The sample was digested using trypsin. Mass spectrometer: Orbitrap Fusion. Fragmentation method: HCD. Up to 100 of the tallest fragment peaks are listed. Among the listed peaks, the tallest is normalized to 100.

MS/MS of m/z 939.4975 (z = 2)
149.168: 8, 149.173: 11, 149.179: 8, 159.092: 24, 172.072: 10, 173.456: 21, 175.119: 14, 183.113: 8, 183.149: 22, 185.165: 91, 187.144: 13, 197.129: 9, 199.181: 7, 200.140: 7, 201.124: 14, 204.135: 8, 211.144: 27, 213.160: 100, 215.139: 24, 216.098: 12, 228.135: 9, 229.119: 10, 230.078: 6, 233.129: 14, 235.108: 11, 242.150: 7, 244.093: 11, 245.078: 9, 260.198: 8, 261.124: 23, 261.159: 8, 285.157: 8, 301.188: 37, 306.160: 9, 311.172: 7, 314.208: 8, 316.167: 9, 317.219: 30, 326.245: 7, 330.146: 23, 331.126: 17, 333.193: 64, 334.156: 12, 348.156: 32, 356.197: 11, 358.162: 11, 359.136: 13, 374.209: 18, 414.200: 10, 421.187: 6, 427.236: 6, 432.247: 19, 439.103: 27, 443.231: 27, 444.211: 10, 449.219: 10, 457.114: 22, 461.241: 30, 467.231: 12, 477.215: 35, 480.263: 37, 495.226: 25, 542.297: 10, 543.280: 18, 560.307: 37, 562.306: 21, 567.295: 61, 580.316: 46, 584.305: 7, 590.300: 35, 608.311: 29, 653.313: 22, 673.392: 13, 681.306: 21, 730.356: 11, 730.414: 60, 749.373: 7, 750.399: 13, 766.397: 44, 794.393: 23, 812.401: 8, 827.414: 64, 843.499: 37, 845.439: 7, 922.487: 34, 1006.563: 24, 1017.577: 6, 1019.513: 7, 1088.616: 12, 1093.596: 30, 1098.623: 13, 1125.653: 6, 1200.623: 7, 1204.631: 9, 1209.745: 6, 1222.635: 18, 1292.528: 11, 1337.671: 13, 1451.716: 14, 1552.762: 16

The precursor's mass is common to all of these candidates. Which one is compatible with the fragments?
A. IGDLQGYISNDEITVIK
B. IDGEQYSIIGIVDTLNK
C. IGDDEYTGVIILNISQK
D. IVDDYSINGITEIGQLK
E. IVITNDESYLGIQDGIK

Option E.

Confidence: high
Matched peaks:
mz,ion
185.165,a2
213.160,b2
260.198,y2
314.208,int(VIT)
317.219,y3
326.245,b3
331.126,int(TND)
414.200,int(GIQD)
432.247,y4
444.211,int(ITND)
542.297,y5-H2O
543.280,y5-NH3
560.307,y5
673.392,y6
730.414,y7
843.499,y8
1006.563,y9
1093.596,y10
1204.631,y11-H2O
1222.635,y11
1337.671,y12
1451.716,y13
1552.762,y14